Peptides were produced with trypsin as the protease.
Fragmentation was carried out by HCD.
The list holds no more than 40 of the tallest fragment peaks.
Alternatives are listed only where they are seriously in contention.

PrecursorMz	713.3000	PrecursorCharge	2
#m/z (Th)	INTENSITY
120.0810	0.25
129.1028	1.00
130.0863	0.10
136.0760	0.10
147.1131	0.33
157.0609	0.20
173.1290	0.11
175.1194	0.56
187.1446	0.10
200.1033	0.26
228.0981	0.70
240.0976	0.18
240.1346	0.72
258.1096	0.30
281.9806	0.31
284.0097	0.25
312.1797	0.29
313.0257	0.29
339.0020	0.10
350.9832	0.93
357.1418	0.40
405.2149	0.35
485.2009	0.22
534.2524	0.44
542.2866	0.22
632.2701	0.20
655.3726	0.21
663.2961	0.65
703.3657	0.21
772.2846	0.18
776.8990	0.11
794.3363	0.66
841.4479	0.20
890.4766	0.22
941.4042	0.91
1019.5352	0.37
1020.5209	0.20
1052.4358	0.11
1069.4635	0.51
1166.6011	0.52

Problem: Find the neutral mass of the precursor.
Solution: From (m/z − 1.00728) × 2 we get 1424.585 Da.

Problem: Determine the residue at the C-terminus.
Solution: R = arginine.

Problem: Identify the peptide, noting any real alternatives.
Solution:
* [Acetyl]-GGAEQFMEETER [99%]

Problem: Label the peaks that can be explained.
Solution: y1 at 175.1194, y4 at 534.2524, y5 at 663.2961, y6 at 794.3363, y7 at 941.4042, y8 at 1069.4635, b2 at 157.0609, b3 at 228.0981, b4 at 357.1418, b5 at 485.2009, b6 at 632.2701, y8-NH3 at 1052.4358, a3 at 200.1033, int. EQ-H2O at 240.0976, int. EQ at 258.1096, immonium F at 120.0810

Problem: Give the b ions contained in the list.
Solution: b2, b3, b4, b5 and b6.

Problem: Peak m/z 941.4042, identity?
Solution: At m/z 941.4042 the ion is y7, which denotes the last 7 residues (FMEETER), charge 1+.

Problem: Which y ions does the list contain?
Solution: y1, y4, y5, y6, y7 and y8.